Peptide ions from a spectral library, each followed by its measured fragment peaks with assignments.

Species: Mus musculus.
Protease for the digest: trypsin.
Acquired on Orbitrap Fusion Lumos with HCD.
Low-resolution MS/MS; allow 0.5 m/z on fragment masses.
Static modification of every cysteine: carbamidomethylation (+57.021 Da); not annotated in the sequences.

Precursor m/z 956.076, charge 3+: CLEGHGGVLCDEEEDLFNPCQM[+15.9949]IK
120.08 -> 16 <Imm-F>
147.06 -> 30 <y1>
173.11 -> 35
183.13 -> 15
200.13 -> 26
201.10 -> 63
228.14 -> 25
229.13 -> 18
241.04 -> 16
245.13 -> 15
246.09 -> 36 <a2>
274.10 -> 20 <b2>
327.14 -> 15
356.11 -> 17 <b7++>
364.89 -> 16
375.15 -> 30 <a3>
386.15 -> 15
396.66 -> 25 <y6++ or b8-H2O++>
397.35 -> 15
400.12 -> 15
405.00 -> 15
407.25 -> 22 <y3>
469.10 -> 15
490.17 -> 19
534.20 -> 15
535.28 -> 20 <y4>
583.13 -> 22
599.66 -> 15 <b11++>
600.29 -> 27
619.22 -> 29
647.10 -> 22
664.26 -> 26 <b12++>
695.22 -> 20 <y5>
696.30 -> 19
711.28 -> 16 <b7>
713.29 -> 22
728.38 -> 72
729.35 -> 34
778.36 -> 17
780.49 -> 16
782.33 -> 46 <a8>
783.41 -> 19
792.33 -> 100 <y6>
793.36 -> 62
794.35 -> 45
800.48 -> 59
801.38 -> 24
810.28 -> 59 <b8>
811.45 -> 30 <b8 M+1>
842.47 -> 51
843.33 -> 22
851.04 -> 39 <b15++>
851.92 -> 32
855.88 -> 15
894.58 -> 17
906.39 -> 52 <y7>
907.44 -> 35
908.49 -> 16
923.36 -> 39 <b9>
924.35 -> 35
925.24 -> 21
951.24 -> 52
952.08 -> 17
1272.19 -> 19
Certainty: 99%

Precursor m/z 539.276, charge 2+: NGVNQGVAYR
129.10 -> 16
157.05 -> 19
172.05 -> 37 <b2>
175.13 -> 26 <y1>
185.10 -> 12
215.16 -> 20
222.92 -> 14
226.15 -> 14
232.17 -> 15
243.13 -> 30 <a3>
244.14 -> 36
245.15 -> 16
271.15 -> 30 <b3>
287.20 -> 15
303.17 -> 20
314.14 -> 11
320.95 -> 16
329.33 -> 11
357.91 -> 22
382.21 -> 15
391.56 -> 19
400.11 -> 14
400.95 -> 14
406.73 -> 16
409.27 -> 31 <y3>
410.20 -> 12
415.30 -> 25
450.35 -> 14
467.18 -> 11
475.52 -> 28
479.13 -> 20
481.61 -> 53
484.41 -> 30
490.12 -> 23
490.80 -> 27
493.21 -> 14
494.09 -> 13
499.14 -> 32
499.80 -> 28
508.32 -> 50 <y4>
509.39 -> 11 <y4 M+1>
517.50 -> 15
519.17 -> 12
521.29 -> 24
522.16 -> 12
530.17 -> 25 <precursor-H2O++>
530.79 -> 24
533.14 -> 17
533.94 -> 14
565.22 -> 38 <y5>
566.21 -> 11 <y5 M+1>
632.23 -> 15
693.29 -> 23 <y6>
700.40 -> 14
706.27 -> 12
763.26 -> 13
790.32 -> 12
807.33 -> 100 <y7>
808.33 -> 31 <y7 M+1>
834.32 -> 38
835.32 -> 25
892.36 -> 33
893.37 -> 11
963.43 -> 15 <y9>
Certainty: 99%

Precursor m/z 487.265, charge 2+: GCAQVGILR
101.10 -> 6
129.12 -> 15
130.07 -> 6
136.06 -> 18
145.13 -> 6
147.13 -> 10
158.09 -> 7 <y1-NH3>
169.10 -> 6
171.15 -> 7
173.10 -> 8
175.17 -> 21 <y1>
183.21 -> 6
185.17 -> 8
190.10 -> 13 <a2>
198.12 -> 28
199.12 -> 12
200.21 -> 14
201.08 -> 25
217.25 -> 5
218.10 -> 37 <b2>
219.13 -> 7
227.16 -> 6
246.17 -> 6
248.14 -> 6
251.11 -> 10
271.23 -> 6
288.19 -> 17 <y2>
289.11 -> 16 <b3>
299.17 -> 7
306.13 -> 7
334.26 -> 5
360.10 -> 7
373.20 -> 6
374.13 -> 7
381.25 -> 6
401.21 -> 10 <y3>
416.19 -> 6
417.17 -> 9 <b4>
425.12 -> 6
441.17 -> 7
458.31 -> 79 <y4>
459.24 -> 26 <y4 M+1>
460.18 -> 11
469.37 -> 13
470.22 -> 19
471.16 -> 8
478.44 -> 9 <precursor-H2O++>
557.36 -> 58 <y5>
558.34 -> 27 <y5 M+1>
603.28 -> 6
647.26 -> 7
668.38 -> 12 <y6-NH3 or b7-H2O>
669.39 -> 6
685.36 -> 48 <y6>
686.39 -> 26
687.33 -> 8
695.24 -> 8
696.21 -> 6
739.37 -> 9
740.36 -> 7
756.42 -> 100 <y7>
757.41 -> 49 <y7 M+1>
758.33 -> 14
860.38 -> 6
Certainty: 99%

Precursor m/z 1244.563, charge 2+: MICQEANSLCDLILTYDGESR
122.05 -> 20
128.97 -> 10
133.05 -> 15
147.21 -> 29
148.10 -> 8
148.96 -> 14
178.03 -> 11
203.19 -> 12
204.95 -> 9
217.10 -> 18 <a2>
217.99 -> 8
244.08 -> 13 <y2-H2O>
245.06 -> 18 <b2>
262.20 -> 48 <y2>
289.07 -> 43
290.16 -> 8
329.17 -> 15
393.13 -> 8
402.08 -> 11
405.06 -> 33 <b3>
417.93 -> 21
419.79 -> 8
422.28 -> 9
448.18 -> 100 <y4>
449.11 -> 9 <y4 M+1>
489.05 -> 20
531.14 -> 11
541.17 -> 9
563.14 -> 43 <y5>
564.13 -> 10 <y5 M+1>
586.07 -> 19
603.30 -> 8
620.13 -> 11
644.23 -> 8 <b5-H2O>
646.22 -> 9
662.13 -> 21 <b5>
673.13 -> 9
684.16 -> 8
690.01 -> 10
691.51 -> 8
701.40 -> 11
711.42 -> 8
726.17 -> 45 <y6>
727.29 -> 16 <y6 M+1>
734.29 -> 11
787.13 -> 12
803.23 -> 10
804.59 -> 14
809.23 -> 9 <y7-H2O>
823.20 -> 8
827.28 -> 81 <y7>
828.30 -> 38 <y7 M+1>
835.24 -> 10
847.19 -> 12 <b7>
899.12 -> 10
901.18 -> 13
934.40 -> 16 <b8>
940.33 -> 75 <y8>
941.28 -> 42 <y8 M+1>
942.31 -> 15
968.02 -> 8
973.50 -> 11
1053.41 -> 19 <y9>
1755.67 -> 10 <y15>
Certainty: 99%